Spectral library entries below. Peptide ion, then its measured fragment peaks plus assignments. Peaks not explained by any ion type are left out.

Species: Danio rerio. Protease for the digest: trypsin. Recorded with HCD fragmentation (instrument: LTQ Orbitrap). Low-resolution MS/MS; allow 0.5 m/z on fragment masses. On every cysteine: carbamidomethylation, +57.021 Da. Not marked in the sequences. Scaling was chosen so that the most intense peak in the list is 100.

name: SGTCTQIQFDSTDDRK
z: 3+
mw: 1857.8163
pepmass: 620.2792
msms:
  147.19: 38  # y1+
  303.25: 38  # y2+
  361.14: 31  # y6++
  418.31: 47  # y3+
  492.35: 37  # y8++
  533.22: 30  # y4+
  614.59: 54  # precursor-H2O+++
  721.31: 85  # y6+
  727.51: 97  # y12++
  730.26: 40  # b7-H2O+
  807.57: 60  # y13++
  836.35: 68  # y7+
  837.42: 38  # y7+ 13C
  983.42: 100  # y8+
  1111.43: 52  # y9+
Probability: 0.99

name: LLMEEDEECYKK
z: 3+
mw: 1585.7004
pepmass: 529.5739
msms:
  129.20: 11  # y1-H2O+ or y2-H2O++
  147.14: 10  # y1+
  199.17: 57  # a2+
  227.19: 21  # b2+
  275.23: 5  # y2+
  541.72: 7  # y8-H2O++
  550.64: 8  # y8++
  606.43: 21  # y9-H2O++
  615.43: 23  # y9++
  680.89: 100  # y10++
  727.36: 11  # y5+
  728.47: 6  # y5+ 13C
  737.50: 30  # y11++
  856.37: 8  # y6+
  857.36: 4  # y6+ 13C
  971.39: 13  # y7+
  972.37: 7  # y7+ 13C
  1082.41: 5  # y8-H2O+
  1100.41: 24  # y8+
  1101.43: 14  # y8+ 13C
  1229.50: 18  # y9+
  1230.55: 7  # y9+ 13C
Probability: 0.99